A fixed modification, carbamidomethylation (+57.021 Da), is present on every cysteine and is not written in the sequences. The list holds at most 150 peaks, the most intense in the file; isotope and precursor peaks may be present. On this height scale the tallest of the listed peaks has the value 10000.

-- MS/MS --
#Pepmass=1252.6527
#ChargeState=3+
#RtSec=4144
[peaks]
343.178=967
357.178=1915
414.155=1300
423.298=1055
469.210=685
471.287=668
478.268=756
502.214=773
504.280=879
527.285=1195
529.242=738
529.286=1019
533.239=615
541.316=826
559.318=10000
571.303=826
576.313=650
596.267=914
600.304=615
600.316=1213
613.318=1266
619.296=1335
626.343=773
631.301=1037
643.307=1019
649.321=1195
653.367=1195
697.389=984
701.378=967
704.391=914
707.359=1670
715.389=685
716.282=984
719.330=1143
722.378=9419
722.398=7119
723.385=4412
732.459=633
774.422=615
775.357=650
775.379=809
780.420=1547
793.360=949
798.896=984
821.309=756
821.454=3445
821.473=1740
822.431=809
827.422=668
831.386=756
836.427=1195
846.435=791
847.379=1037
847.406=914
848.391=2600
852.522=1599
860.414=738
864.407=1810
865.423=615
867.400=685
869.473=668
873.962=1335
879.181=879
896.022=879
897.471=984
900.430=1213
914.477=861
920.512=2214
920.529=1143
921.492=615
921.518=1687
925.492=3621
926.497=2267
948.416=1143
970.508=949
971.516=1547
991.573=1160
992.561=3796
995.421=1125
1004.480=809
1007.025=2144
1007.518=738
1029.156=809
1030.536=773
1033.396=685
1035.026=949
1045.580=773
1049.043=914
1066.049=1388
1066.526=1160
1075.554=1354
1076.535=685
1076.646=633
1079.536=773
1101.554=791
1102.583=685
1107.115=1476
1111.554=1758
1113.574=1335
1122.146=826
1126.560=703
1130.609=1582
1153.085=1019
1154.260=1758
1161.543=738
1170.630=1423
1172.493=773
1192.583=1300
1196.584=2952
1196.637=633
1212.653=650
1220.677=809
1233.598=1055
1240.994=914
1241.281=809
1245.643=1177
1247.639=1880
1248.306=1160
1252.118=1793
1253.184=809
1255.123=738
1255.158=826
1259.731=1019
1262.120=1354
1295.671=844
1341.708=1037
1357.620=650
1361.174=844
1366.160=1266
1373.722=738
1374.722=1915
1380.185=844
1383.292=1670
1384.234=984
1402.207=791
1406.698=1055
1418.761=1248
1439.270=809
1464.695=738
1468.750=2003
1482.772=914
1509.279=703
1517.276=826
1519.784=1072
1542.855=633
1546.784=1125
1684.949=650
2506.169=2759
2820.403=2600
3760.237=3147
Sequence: YVELNSSAPVSILQEIYGTTATAQDIAVVYPSSLR
Probability: 0.90
Runners-up: none
Calculated mass: 3754.9305 Da | Precursor error: +1.5 ppm | Share of listed intensity explained: 27% | Bonds covered: 14 of 34 | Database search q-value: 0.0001 | Source protein: GEVED domain-containing protein (D1632_15945, A0A3M7LAN5) | Protein's organism: Chryseobacterium nematophagum
Marked peaks: 559.318 (y5); 722.378 (y6); 723.385 (y6 iso1); 925.492 (y18²⁺); 821.454 (y7); 920.512 (y8); 1007.025 (y19²⁺); 357.178 (ELN internal); 864.407 (b8); 921.518 (y8 iso1); 619.296 (b5); 1418.761 (y13); 991.573 (y9); 1519.784 (y14); 847.379 (b8-NH3); 701.378 (y13-NH3²⁺); 793.360 (b7); 541.316 (y5-H2O); 1517.276 (y29-NH3²⁺); 846.435 (y16²⁺); 1007.518 (y19²⁺ iso1); 1373.722 (b13); 775.357 (b7-H2O)

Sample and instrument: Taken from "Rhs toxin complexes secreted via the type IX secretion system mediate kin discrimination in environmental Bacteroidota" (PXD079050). Source species: Chryseobacterium nematophagum. Experimental condition: material: culture supernatant (secreted proteins); genotype: wild type; time: overnight culture; extract: TCA precipitation. The peptides result from digestion with trypsin. Instrument = timsTOF HT.